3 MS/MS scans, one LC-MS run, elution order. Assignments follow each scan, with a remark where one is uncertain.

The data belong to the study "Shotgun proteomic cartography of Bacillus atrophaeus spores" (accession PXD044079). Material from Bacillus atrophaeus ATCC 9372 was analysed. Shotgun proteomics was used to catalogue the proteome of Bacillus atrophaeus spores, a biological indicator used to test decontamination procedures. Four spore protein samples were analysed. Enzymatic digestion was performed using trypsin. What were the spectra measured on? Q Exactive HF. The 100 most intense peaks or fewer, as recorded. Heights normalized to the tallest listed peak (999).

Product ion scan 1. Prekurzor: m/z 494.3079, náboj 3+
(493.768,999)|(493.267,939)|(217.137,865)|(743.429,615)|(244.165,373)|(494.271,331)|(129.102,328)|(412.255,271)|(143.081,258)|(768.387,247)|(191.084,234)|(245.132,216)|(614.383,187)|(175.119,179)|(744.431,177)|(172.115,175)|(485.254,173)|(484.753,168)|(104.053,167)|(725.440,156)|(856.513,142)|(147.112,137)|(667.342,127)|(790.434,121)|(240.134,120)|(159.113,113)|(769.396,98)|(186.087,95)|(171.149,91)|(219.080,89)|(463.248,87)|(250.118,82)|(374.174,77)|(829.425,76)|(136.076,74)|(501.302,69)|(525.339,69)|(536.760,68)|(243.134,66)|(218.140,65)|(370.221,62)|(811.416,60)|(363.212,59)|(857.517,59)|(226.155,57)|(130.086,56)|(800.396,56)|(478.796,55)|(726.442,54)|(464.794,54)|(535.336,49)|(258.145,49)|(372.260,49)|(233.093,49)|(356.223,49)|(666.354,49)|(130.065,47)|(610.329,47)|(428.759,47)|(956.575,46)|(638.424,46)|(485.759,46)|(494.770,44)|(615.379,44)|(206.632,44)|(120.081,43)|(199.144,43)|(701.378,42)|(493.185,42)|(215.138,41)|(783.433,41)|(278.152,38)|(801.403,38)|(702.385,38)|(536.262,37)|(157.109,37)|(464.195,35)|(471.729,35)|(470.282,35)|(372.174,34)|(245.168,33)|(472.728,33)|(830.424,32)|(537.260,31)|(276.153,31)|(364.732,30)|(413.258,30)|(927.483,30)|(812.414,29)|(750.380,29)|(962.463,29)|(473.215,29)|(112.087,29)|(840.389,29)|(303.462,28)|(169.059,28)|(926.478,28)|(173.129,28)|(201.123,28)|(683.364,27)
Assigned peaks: no assignments
Call: no peptide assigned
Neutral mass: 1479.902 Da

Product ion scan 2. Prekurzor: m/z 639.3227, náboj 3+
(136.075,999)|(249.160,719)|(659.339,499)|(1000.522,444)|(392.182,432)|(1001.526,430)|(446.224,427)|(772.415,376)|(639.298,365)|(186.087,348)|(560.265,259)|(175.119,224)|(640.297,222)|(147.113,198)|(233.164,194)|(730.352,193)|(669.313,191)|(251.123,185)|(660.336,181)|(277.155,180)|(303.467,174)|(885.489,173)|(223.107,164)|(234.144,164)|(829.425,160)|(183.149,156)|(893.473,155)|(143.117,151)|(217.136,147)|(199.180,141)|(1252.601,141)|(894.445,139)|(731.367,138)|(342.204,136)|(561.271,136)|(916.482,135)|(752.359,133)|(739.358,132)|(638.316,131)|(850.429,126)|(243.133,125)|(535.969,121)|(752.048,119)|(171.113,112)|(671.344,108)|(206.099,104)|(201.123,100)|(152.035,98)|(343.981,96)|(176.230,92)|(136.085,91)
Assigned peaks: no assignments
Call: no confident match
Neutral mass: 1914.946 Da

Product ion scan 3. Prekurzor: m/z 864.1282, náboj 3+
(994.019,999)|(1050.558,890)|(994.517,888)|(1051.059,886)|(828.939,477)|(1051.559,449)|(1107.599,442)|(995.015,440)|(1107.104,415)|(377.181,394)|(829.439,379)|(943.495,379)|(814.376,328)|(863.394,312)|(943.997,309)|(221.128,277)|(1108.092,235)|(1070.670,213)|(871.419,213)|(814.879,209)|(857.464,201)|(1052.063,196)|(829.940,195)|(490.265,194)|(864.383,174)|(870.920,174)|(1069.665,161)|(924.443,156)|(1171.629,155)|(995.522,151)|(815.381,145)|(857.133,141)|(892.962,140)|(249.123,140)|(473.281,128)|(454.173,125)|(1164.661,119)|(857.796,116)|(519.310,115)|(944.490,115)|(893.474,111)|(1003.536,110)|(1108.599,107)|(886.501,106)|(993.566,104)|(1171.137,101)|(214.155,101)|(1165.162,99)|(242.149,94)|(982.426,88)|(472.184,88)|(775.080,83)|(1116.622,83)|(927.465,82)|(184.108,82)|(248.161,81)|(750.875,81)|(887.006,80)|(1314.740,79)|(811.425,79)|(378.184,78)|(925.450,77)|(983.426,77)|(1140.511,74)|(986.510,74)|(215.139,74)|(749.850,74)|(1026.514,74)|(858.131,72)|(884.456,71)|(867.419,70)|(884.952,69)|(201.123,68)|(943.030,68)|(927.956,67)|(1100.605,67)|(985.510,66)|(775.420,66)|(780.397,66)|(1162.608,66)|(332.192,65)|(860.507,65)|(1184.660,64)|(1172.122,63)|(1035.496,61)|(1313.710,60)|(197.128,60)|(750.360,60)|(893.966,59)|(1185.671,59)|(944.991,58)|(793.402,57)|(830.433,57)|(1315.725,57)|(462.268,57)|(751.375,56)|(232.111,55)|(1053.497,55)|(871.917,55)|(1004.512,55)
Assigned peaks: no assignments
Call: no reliable match
Neutral mass: 2589.363 Da